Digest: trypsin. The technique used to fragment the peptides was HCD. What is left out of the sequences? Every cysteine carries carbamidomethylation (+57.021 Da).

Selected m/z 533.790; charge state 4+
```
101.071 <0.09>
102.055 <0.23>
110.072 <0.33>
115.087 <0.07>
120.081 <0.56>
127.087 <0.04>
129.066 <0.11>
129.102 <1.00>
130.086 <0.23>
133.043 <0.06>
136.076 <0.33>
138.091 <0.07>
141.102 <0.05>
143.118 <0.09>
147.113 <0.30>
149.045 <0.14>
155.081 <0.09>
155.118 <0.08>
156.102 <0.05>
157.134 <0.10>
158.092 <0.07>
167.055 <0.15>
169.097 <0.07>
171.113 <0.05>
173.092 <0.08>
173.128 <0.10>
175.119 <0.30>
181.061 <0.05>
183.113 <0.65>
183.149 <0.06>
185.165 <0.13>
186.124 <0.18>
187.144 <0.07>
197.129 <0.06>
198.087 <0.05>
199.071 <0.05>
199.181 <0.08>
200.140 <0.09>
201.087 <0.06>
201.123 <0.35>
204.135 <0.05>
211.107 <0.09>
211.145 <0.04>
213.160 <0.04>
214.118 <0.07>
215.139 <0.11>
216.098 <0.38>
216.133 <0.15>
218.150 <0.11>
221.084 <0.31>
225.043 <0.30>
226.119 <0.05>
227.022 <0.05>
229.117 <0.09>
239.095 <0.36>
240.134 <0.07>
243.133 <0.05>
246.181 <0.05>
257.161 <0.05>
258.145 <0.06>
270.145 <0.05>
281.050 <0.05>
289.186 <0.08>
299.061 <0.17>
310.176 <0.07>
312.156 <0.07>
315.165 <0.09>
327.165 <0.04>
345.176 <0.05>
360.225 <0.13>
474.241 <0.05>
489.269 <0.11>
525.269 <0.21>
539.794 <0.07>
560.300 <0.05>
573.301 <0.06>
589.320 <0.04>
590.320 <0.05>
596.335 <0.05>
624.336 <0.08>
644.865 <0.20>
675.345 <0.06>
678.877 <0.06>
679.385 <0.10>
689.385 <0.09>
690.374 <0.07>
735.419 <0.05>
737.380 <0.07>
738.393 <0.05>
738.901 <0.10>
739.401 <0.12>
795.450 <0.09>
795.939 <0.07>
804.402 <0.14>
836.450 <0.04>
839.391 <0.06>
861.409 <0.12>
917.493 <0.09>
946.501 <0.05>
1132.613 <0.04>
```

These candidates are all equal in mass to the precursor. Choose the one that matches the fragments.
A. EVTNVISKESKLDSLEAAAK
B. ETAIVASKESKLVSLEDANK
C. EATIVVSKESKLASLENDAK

The answer is A.

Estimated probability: 0.99
Assigned peaks: 102.055 (a1) | 129.102 (y1-H2O) | 130.086 (y1-NH3) | 147.113 (y1) | 200.140 (y2-H2O) | 201.123 (a2) | 211.107 (b2-H2O) | 214.118 (int AAA) | 218.150 (y2) | 229.117 (b2) | 289.186 (y3) | 312.156 (b3-H2O) | 315.165 (int VTN) | 327.165 (int SKE-H2O) | 345.176 (int SKE) | 360.225 (y4) | 489.269 (y5) | 525.269 (b5-H2O) | 689.385 (y7) | 738.901 (y14++) | 739.401 (y14++ M+1) | 795.450 (y15++) | 804.402 (y8) | 836.450 (y16-NH3++) | 917.493 (y9) | 1132.613 (y11)